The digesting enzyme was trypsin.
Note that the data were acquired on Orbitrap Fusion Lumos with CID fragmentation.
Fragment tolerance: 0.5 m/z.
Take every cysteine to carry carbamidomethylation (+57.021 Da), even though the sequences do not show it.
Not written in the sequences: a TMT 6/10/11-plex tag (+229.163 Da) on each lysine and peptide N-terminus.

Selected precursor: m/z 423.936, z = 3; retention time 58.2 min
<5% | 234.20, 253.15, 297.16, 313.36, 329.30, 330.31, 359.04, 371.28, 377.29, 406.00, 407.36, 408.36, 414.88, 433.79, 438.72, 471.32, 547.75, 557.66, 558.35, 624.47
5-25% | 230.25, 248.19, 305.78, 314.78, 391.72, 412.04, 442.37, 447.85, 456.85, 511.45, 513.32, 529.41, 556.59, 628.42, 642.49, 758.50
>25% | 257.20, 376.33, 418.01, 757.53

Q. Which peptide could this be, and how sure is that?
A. VISLDHK (confidence 99%)

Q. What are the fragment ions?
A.
y1 376.33
y2 513.32
y2++ 257.20
y3 628.42
y4++ 371.28
y5++ 414.88
y6++ 471.32
b1 329.30
b2 442.37
b3 529.41
b4 642.49
b5 757.53
b6++ 447.85
b3-H2O 511.45
b4-H2O 624.47
y3++ or y6+++ 314.78
p-H2O+++ 418.01
y1 isotope 377.29
b5 isotope 758.50